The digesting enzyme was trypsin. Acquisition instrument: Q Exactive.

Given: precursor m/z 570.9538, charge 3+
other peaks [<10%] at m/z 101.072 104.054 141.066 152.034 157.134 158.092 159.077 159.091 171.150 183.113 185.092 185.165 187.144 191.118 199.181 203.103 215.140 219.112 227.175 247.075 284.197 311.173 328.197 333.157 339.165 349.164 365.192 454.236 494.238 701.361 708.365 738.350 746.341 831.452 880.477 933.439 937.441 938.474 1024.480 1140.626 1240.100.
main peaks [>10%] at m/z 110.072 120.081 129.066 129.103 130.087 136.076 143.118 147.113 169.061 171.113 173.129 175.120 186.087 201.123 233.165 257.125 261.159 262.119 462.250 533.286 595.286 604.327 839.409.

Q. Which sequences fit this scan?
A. GQAVLFASDNLTEW[Trp->Kynurenin]R (0.90)

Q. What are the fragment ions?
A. 175.120 (y1+), 365.192 (y2+), 494.238 (y3+), 595.286 (y4+), 708.365 (y5+), 937.441 (y7+), 1024.480 (y8+), 186.087 (b2+), 257.125 (b3+), 169.061 (b2-NH3+), 339.165 (b4-NH3+), 158.092 (a2+), 284.197 (int AVL), 101.072 (imm(Q)), 120.081 (imm(F)), 159.091 (imm(W))

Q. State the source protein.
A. Sucrose-6-phosphate hydrolase (sacA, P07819), residues 185 to 199.

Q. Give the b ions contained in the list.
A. b2 and b3.

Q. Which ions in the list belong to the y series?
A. y1, y2, y3, y4, y5, y7 and y8.